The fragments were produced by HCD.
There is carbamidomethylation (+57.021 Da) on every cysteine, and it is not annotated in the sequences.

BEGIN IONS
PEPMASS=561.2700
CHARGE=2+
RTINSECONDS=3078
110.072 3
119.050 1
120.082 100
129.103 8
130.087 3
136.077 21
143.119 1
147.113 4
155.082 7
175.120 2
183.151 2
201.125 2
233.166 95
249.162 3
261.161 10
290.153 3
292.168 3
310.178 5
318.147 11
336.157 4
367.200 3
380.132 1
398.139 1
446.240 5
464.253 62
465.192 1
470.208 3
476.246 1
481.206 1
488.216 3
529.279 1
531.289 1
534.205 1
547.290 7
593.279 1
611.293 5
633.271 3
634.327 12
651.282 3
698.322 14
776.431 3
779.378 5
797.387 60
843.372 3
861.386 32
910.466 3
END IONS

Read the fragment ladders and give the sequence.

Precursor at m/z 561.2700 and 2+, hence neutral mass 1120.525 Da.

From a start of water plus a proton (19.018), the y ions read from the C-terminal end:
y1 147.113: +128.095 = K
y2 310.178: +163.065 = Y
y3 367.200: +57.022 = G
y4 464.253: +97.053 = P
y5 611.293: +147.040 = M(+15.99)
y6 698.322: +87.029 = S
y7 861.386: +163.064 = Y
MH+ exceeds the last y ion by 260.15, corresponding to perhaps F + L/I (order unknown)

Result: <260.15>YSM(+15.99)PGYK, incomplete where a mass is shown.

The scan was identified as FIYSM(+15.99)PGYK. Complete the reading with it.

260.15: FI, 260.152 by calculation
The whole peptide comes to 1120.526 Da, against 1120.525 measured.

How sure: 0.90
Matched peaks:
mz,ion
120.08,imm F
129.10,y1-H2O
130.09,y1-NH3
136.08,imm Y
147.11,y1
155.08,int. PG
233.17,a2
261.16,b2
292.17,y2-H2O
310.18,y2
318.15,int. PGY
367.20,y3
380.13,int. YSM(+15.99)-H2O
398.14,int. YSM(+15.99)
446.24,y4-H2O
464.25,y4
547.29,y5-CH4SO
611.29,y5
634.33,y6-CH4SO
698.32,y6
797.39,y7-CH4SO
843.37,y7-H2O
861.39,y7
910.47,y8-CH4SO